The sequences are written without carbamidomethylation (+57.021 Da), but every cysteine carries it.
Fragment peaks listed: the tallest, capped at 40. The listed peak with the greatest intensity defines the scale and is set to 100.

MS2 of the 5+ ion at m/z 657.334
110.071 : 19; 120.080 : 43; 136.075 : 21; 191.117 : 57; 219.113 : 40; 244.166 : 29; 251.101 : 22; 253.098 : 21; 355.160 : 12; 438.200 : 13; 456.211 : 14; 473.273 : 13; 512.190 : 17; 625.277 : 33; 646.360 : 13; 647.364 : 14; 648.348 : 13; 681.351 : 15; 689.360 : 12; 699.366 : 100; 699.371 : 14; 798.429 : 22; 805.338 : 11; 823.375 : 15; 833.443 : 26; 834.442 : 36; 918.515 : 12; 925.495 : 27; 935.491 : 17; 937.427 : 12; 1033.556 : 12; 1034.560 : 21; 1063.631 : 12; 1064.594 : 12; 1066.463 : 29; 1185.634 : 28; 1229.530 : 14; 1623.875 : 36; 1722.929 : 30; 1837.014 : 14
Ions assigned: y2 (244.166), y5 (473.273), y7 (699.366), y8 (798.429), y9 (935.491), y11 (1185.634), y15 (1623.875), y16 (1722.929), y17²⁺ (918.515), b2 (219.113), y7-H2O (681.351), a2 (191.117), PEGA internal (355.160), PEGAT internal (456.211), MQHD internal (512.190), H immonium (110.071), F immonium (120.080), Y immonium (136.075)
Best match: AFLMQHDPTNEYLVTSHIHLHVPEGATPK
Assignment confidence: highly likely
PTMs: none
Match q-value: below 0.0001
Protein: Lon protease homolog, mitochondrial (LONP1, I3L7T4)
Residues: 824-852
Taxon: Sus scrofa
Precursor neutral mass: 3281.634 Da

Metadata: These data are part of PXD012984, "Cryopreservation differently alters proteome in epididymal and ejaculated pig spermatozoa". The biological source of the sample is Sus scrofa domesticus. Sample conditions: material: spermatozoa. Proteins were digested with trypsin. Instrument of acquisition: TripleTOF 5600.